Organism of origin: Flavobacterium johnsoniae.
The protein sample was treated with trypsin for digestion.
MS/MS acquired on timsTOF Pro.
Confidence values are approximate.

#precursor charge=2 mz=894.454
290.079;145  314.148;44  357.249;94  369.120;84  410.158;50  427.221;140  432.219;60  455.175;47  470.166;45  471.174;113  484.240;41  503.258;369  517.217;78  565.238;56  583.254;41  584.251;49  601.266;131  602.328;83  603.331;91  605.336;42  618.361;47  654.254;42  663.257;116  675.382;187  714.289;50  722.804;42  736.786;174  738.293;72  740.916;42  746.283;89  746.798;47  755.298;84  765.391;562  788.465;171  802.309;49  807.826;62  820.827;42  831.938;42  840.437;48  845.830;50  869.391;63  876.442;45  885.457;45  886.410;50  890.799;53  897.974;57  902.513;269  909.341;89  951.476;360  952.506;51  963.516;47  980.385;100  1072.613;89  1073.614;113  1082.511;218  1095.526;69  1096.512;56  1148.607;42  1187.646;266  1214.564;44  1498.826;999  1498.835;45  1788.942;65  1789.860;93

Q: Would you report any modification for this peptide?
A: Yes, the peptide is modified: carbamidomethylation on C2.

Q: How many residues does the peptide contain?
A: Length: 17 residues.

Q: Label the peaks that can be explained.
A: {"357.249": "y3", "618.361": "y6", "675.382": "y7", "788.465": "y8", "902.513": "y9", "1072.613": "y11", "1187.646": "y12", "1498.826": "y15", "290.079": "b2", "601.266": "b5", "886.410": "b8", "740.916": "y15-H2O²⁺", "369.120": "b3-H2O", "470.166": "b4-H2O", "583.254": "b5-H2O", "755.298": "b7-H2O", "1095.526": "b10-H2O", "1096.512": "b10-NH3", "885.457": "precursor-H2O²⁺", "427.221": "int PTLD", "484.240": "int PTLDG", "1073.614": "y11 M+1"}

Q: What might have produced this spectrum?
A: EC[Carbamidomethyl]PTLDGLNIGGGFPIK
Est. probability: 99%
Other possibilities: none in contention

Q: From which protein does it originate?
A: Arginine decarboxylase (BKM63_18275, A0A1J7BQ32), residues 252 to 268; number of other genes with the same peptide: 1.

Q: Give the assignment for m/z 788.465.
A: The peak at m/z 788.465 is the ion y8, which here means the last 8 residues (IGGGFPIK), charge 1+.